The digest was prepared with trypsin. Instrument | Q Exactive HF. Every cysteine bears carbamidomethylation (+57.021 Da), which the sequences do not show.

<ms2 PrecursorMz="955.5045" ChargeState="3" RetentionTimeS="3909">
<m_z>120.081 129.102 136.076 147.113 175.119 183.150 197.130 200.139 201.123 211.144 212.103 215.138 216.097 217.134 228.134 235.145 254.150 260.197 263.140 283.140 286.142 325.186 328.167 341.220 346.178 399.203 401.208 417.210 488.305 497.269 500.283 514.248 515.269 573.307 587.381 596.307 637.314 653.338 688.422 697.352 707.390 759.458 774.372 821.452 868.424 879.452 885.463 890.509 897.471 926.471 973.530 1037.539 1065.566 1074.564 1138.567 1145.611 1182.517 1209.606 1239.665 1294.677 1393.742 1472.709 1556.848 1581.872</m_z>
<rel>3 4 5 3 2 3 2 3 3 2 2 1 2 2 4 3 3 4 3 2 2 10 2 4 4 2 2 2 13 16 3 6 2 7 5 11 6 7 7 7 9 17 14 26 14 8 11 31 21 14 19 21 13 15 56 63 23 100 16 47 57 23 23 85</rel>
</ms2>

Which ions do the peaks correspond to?
immonium F 120.081; y(1)-H2O 129.102; immonium Y 136.076; y(1) 147.113; int(PI-CO) 183.150; int(PV) 197.130; int(IN-CO) 200.139; int(TV) 201.123; int(PI) 211.144; int(NP) 212.103; int(IN) 228.134; int(VY-CO) 235.145; y(2) 260.197; int(VY) 263.140; b(3)-H2O 283.140; int(PIN) 325.186; int(PFT-H2O) 328.167; int(PFT) 346.178; int(PFTA) 417.210; y(4) 488.305; b(5) 497.269; y(5) 587.381; y(11)-H2O^2 596.307; y(6) 688.422; y(7) 759.458; b(8) 821.452; y(8) 890.509; y(9)-CH4SO 973.530; y(9) 1037.539; b(10) 1065.566; y(10) 1138.567; y(11) 1209.606; b(13) 1294.677; b(14) 1393.742

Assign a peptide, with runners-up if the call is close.
* GDKPVPINPFTAGVYVATM[Oxidation]MATVEVLK (90%)
* GDKPVPINPFTAGVYVATMM[Oxidation]ATVEVLK (10%)
The site of the modification is ambiguous.